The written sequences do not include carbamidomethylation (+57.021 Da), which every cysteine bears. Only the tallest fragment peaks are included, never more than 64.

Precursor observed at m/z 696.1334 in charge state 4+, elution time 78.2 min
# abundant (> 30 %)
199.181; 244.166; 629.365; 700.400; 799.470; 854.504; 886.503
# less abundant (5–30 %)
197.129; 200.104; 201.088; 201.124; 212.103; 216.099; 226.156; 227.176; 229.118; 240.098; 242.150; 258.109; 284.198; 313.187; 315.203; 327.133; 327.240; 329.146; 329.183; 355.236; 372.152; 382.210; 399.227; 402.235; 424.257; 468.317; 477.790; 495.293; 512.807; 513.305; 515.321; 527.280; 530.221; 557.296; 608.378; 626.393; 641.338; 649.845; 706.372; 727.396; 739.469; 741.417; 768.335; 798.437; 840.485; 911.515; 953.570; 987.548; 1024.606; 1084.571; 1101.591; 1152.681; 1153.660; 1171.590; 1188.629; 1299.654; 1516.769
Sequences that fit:
1. LLGALSALDVAQIAEQSNTSVANLSAPK (0.99)
Calculated mass: 2780.4920 Da
Precursor error: +4.5 ppm
Matched intensity: 80%
Neutral mass: 2780.504 Da
Ion assignments: {"a2": 199.18, "internal AQ": 200.10, "internal AE": 201.09, "internal LS": 201.12, "internal QS": 216.10, "y2-H2O": 226.16, "b2": 227.18, "internal LD": 229.12, "internal EQ-H2O": 240.10, "internal QI": 242.15, "y2": 244.17, "internal EQ": 258.11, "b3": 284.20, "internal AQI": 313.19, "y3": 315.20, "a4": 327.24, "internal AEQ": 329.15, "internal GALS": 329.18, "b4": 355.24, "internal ALDV": 399.23, "y4": 402.24, "b5": 468.32, "y5": 515.32, "b7-H2O": 608.38, "b7": 626.39, "y6": 629.37, "y13-H2O²⁺": 649.85, "y7": 700.40, "b8": 739.47, "y8": 799.47, "b9": 854.50, "y9": 886.50, "b10": 953.57, "y10": 987.55, "b11": 1024.61, "y11-NH3": 1084.57, "y11": 1101.59, "b12": 1152.68, "y12-NH3": 1171.59, "y12": 1188.63, "y13-NH3": 1299.65, "y15": 1516.77}

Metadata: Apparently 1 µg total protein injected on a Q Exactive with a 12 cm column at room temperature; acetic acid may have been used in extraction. Cleavage enzyme: trypsin. The experiment used HCD for fragmentation.